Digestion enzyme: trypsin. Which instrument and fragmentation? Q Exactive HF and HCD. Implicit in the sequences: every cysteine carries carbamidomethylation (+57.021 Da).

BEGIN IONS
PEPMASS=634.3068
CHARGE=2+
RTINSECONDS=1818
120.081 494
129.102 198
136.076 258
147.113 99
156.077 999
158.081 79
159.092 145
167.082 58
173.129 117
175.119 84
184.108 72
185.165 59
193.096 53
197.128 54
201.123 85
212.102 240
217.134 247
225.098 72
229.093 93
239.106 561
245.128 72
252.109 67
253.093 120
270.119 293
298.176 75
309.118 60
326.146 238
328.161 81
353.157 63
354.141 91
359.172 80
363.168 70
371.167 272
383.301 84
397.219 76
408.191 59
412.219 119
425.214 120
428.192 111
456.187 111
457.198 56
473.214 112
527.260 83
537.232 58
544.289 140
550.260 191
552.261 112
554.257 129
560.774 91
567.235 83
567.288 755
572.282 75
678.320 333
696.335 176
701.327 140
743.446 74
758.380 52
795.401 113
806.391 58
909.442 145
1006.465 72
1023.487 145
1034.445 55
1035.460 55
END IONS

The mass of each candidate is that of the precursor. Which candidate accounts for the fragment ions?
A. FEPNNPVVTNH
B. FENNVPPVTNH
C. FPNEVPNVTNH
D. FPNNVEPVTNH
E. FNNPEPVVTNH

Select D (FPNNVEPVTNH). Looking at matched b and y ions, we get 4 for A, 6 for B, 8 for C, 14 for D and 6 for E.

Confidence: confident
What each peak is:
y1: 156.08
y5: 567.29
immonium F: 120.08
y6-H2O: 678.32
y2: 270.12
y3: 371.17
a2: 217.13
int PN: 212.10
int PNN: 326.15
y5-NH3: 550.26
y6: 696.34
y8: 909.44
y9: 1023.49
a5: 544.29
b6: 701.33
int PNNVE: 554.26
y2-NH3: 253.09
int PNNV: 425.21
int PVTN: 412.22
int VT-CO: 173.13
y7: 795.40
b4: 473.21
y10-NH3++: 552.26
b4-NH3: 456.19
int NN: 229.09
y10++: 560.77
y3-NH3: 354.14
int VT: 201.12
int NNV: 328.16
b3: 359.17
b5: 572.28
int PVT: 298.18
b2: 245.13
int PN-CO: 184.11
y9-NH3: 1006.47
y2-H2O: 252.11
y3-H2O: 353.16
int PV: 197.13